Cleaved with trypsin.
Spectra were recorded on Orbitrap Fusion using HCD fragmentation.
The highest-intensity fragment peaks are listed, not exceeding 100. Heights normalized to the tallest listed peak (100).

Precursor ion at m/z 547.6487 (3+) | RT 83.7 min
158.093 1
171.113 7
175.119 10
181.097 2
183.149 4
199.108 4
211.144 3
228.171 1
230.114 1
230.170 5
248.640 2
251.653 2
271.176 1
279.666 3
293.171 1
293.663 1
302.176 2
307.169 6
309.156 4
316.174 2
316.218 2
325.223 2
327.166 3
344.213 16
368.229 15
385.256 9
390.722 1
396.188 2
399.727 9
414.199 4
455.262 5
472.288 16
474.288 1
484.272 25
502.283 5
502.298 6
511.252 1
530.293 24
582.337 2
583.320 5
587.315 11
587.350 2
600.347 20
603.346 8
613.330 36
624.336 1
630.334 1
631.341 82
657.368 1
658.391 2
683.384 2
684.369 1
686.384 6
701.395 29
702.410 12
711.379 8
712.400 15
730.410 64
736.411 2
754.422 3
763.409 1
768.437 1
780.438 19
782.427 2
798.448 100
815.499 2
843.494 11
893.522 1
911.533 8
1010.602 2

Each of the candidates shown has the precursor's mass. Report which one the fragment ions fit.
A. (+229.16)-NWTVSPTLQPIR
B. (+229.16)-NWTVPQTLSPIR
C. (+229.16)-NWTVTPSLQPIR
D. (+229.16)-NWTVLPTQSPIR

D: (+229.16)-NWTVLPTQSPIR. How many b and y ions match? 8 for A, 9 for B, 8 for C and 14 for D.

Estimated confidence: 0.99
Ion assignments:
175.119 → y1+ +R
385.256 → y3+ +PI
472.288 → y4+ +S
600.347 → y5+ +Q
701.395 → y6+ +T
798.448 → y7+ +P
399.727 → y7++
911.533 → y8+ +L
1010.602 → y9+ +V
344.213 → b1+ +(+229.16)-N
530.293 → b2+ +W
631.341 → b3+ +T
730.410 → b4+ +V
843.494 → b5+ +L
158.093 → y1-NH3+
271.176 → y2-NH3+
368.229 → y3-NH3+
455.262 → y4-NH3+
582.337 → y5-H2O+
583.320 → y5-NH3+
683.384 → y6-H2O+
684.369 → y6-NH3+
780.438 → y7-H2O+
390.722 → y7-H2O++
893.522 → y8-H2O+
613.330 → b3-H2O+
712.400 → b4-H2O+
316.218 → a1+
502.298 → a2+
603.346 → a3+
702.410 → a4+
815.499 → a5+
171.113 → internal PT-CO
181.097 → internal PT-H2O
183.149 → internal LP-CO
199.108 → internal PT
211.144 → internal LP
230.114 → internal TQ
309.156 → internal PTQ-H2O
327.166 → internal PTQ
414.199 → internal PTQS
511.252 → internal PTQSP
624.336 → internal PTQSPI
230.170 → whole tag